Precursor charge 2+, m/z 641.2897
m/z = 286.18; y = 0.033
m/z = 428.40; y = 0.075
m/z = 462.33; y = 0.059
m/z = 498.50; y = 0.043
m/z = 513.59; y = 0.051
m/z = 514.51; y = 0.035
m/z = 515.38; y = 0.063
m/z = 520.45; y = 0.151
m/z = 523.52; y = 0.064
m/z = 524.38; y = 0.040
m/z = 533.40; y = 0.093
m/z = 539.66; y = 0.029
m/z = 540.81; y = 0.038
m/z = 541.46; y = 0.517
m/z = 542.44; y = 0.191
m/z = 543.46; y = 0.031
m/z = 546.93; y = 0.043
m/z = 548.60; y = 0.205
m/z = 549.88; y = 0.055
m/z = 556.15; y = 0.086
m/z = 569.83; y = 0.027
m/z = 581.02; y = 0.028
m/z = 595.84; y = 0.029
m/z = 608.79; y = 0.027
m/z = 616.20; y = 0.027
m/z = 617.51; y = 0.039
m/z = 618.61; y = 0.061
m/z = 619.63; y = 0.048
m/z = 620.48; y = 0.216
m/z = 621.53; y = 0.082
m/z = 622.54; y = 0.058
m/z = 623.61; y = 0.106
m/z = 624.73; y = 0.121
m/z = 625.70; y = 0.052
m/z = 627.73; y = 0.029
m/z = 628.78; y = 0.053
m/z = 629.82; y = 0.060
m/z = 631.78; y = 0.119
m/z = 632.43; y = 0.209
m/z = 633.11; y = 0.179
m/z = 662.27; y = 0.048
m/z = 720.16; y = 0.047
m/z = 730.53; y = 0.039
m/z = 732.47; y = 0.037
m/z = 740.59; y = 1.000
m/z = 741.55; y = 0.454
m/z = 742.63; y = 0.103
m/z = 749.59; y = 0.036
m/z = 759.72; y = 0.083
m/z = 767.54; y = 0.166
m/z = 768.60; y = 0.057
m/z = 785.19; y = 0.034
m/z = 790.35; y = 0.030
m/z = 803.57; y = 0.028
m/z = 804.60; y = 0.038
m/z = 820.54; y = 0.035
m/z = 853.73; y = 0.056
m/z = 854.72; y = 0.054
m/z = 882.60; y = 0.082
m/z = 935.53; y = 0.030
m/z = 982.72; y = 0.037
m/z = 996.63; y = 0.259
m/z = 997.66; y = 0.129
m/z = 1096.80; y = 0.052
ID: DAVNDFSADATR
How sure: very strong, 99%
Mods: none
Elemental formula: C52H80N16O22
Mass error: +1.2 ppm
Share of listed intensity explained: 26%
Identified fragments: 462.33 [y4] | 533.40 [y5] | 548.60 [y10 2+] | 620.48 [y6] | 621.53 [y6 isotope] | 632.43 [precursor-H2O 2+] | 732.47 [b7-NH3] | 767.54 [y7] | 768.60 [y7 isotope] | 803.57 [b8-NH3] | 820.54 [b8] | 882.60 [y8] | 935.53 [b9] | 996.63 [y9] | 997.66 [y9 isotope]

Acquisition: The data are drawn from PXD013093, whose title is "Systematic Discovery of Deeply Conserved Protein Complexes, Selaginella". Taxonomy: Selaginella moellendorffii. Recorded for this sample: run type: fraction series; material: green tissue; extract: native protein extract, size exclusion chromatography; fraction: SEC fraction 05. The peptides come from proteins digested with trypsin. Instrument used: Orbitrap Fusion Lumos. Fragment tolerance: 0.5 m/z.